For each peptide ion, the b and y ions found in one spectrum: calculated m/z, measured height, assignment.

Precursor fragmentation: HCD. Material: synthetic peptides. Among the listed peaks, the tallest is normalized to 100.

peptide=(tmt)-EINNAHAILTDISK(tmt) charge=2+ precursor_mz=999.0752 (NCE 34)
359.213 44 b1+
376.276 73 y1+
463.308 55 y2+
472.297 29 b2+
490.262 11 b7++
546.804 7 b8++
576.392 100 y3+
586.340 26 b3+
691.419 34 y4+
700.383 47 b4+
711.383 14 b11++
763.430 6 y12++
771.420 81 b5+
792.466 47 y5+
819.972 13 y13++
905.551 76 y6+
908.479 77 b6+
979.516 63 b7+
1018.635 56 y7+
1089.672 55 y8+
1092.600 53 b8+
1205.684 21 b9+
1226.731 48 y9+
1297.768 17 y10+
1411.811 9 y11+
1421.759 44 b11+
1525.854 14 y12+
1534.843 8 b12+

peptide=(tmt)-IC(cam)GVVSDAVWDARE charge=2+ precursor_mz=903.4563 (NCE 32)
304.162 3 y2+
343.254 27 b1+
375.199 100 y3+
490.226 4 y4+
503.285 10 b2+
560.306 7 b3+
659.375 17 b4+
676.305 4 y5+
758.443 13 b5+
775.373 2 y6+
829.930 8 b13++
845.475 4 b6+
846.410 33 y7+
960.502 28 b7+
1031.539 10 b8+
1048.469 6 y9+
1130.608 12 b9+
1147.538 6 y10+
1246.606 1 y11+
1303.628 5 y12+
1316.687 2 b10+
1431.714 16 b11+
1463.658 11 y13+

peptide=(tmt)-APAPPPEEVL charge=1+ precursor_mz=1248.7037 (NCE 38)
132.102 1 y1+
231.170 1 y2+
301.207 67 b1+
398.260 32 b2+
469.297 80 b3+
566.350 8 b4+
586.308 14 y5+
683.361 100 y6+
780.414 55 y7+
889.498 1 b7+
1018.541 2 b8+

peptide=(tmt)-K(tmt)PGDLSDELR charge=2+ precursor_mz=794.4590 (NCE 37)
175.119 52 y1+
288.203 75 y2+
417.246 66 y3+
485.310 2 b5++
528.826 4 b6++
532.273 5 y4+
586.340 35 b7++
587.428 100 b1+
619.305 5 y5+
650.861 26 b8++
707.403 7 b9++
732.389 91 y6+
741.502 2 b3+
847.416 4 y7+
856.529 44 b4+
904.437 4 y8+
969.613 4 b5+
1001.490 88 y9+
1056.645 3 b6+
1171.672 30 b7+
1300.715 16 b8+
1413.799 16 b9+

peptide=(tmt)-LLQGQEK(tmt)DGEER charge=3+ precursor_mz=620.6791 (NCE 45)
175.119 91 y1+
304.162 66 y2+
343.254 72 b1+
433.204 1 y3+
456.338 44 b2+
481.759 4 y6++
490.226 100 y4+
546.280 1 y7++
584.397 22 b3+
605.253 9 y5+
628.392 1 b7++
638.820 4 y9++
641.418 12 b4+
685.906 5 b8++
702.849 3 y10++
714.417 2 b9++
759.391 7 y11++
769.477 9 b5+
778.938 2 b10++
898.520 8 b6+
962.510 2 y6+
1091.553 3 y7+
1276.633 5 y9+

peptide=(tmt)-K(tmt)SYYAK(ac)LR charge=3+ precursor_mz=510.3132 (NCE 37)
175.119 100 y1+
288.203 11 y2+
294.218 17 b1++
337.734 12 b2++
419.265 20 b3++
458.309 8 y3+
500.797 22 b4++
529.346 12 y4+
536.316 30 b5++
621.368 41 b6++
677.910 15 b7++
692.409 24 y5+
855.472 12 y6+
942.504 15 y7+

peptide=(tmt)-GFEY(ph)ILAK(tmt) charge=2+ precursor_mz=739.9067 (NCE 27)
287.192 30 b1+
376.276 100 y1+
434.260 36 b2+
447.313 51 y2+
560.397 31 y3+
563.303 33 b3+
673.481 15 y4+
806.332 22 b4+
916.511 20 y5+
1032.500 29 b6+
1045.553 11 y6+
1103.538 37 b7+
1192.622 13 y7+

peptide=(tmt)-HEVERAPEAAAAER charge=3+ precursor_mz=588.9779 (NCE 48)
175.119 100 y1+
184.118 7 b1++
248.639 11 b2++
298.174 6 b3++
304.162 6 y2+
359.180 2 y7++
362.695 5 b4++
367.229 40 b1+
375.199 8 y3+
407.706 2 y8++
440.746 19 b5++
446.236 11 y4+
476.264 3 b6++
496.272 51 b2+
517.273 15 y5+
521.275 7 y10++
524.790 2 b7++
588.310 36 y6+
589.312 40 b8++
595.340 19 b3+
624.830 21 b9++
635.331 5 y12++
660.349 18 b10++
695.867 6 b11++
699.852 4 y13++
717.353 14 y7+
724.383 15 b4+
731.386 1 b12++
795.907 2 b13++
814.405 31 y8+
885.442 15 y9+

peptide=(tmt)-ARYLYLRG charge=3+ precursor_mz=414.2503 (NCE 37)
229.158 72 b2++
232.140 11 y2+
301.207 20 b1+
310.690 12 b3++
311.190 3 y5++
345.224 33 y3+
367.232 22 b4++
448.763 40 b5++
470.772 4 y7++
505.305 11 b6++
508.288 100 y4+
621.372 38 y5+
733.456 3 b4+
784.435 24 y6+
896.519 5 b5+